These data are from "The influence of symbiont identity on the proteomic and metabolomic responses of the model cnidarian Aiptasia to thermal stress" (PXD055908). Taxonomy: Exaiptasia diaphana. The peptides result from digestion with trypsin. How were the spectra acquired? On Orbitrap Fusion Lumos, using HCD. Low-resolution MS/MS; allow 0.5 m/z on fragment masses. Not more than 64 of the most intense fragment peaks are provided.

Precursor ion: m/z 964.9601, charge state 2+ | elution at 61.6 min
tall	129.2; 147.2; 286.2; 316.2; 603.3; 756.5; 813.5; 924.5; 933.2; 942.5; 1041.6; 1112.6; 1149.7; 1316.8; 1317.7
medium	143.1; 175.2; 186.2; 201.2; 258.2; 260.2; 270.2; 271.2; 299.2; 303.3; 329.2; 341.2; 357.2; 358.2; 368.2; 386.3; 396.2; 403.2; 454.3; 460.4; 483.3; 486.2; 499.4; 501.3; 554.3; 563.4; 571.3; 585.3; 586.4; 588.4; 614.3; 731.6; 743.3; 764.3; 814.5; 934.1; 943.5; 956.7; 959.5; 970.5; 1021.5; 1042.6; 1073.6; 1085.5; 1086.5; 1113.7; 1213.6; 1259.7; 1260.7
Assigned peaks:
303.3: y(3) +GVK
563.4: y(5) +LM[Oxidation]
970.5: y(8) +YED
1085.5: y(9) +D
1213.6: y(10) +K
175.2: b(2) +SS
403.2: b(4) +ID
603.3: b(6) +EA
959.5: b(9) +LKD
129.2: y(1)-H2O
286.2: y(3)-NH3
270.2: b(3)-H2O
585.3: b(6)-H2O
260.2: a(3)
147.2: y(1) or a(2)
1086.5: y(9) M+1
First choice: SSIDEALKDYEDLM[Oxidation]GVK [very high]
Modifications: oxidation on M14; Chemical formula: C82H133N19O32S; Monoisotopic mass: 1927.9085 Da; Precursor error: -1.5 ppm; Explained intensity: 21%; Bond coverage: 8 of 16; Protein match: Lamin (A0A913XHC1); Residues: 359-375; Measured neutral mass: 1927.906 Da; Order not shown by the fragments: I3-D4, E5-A6, Y10-D12, L13-M14, G15-K17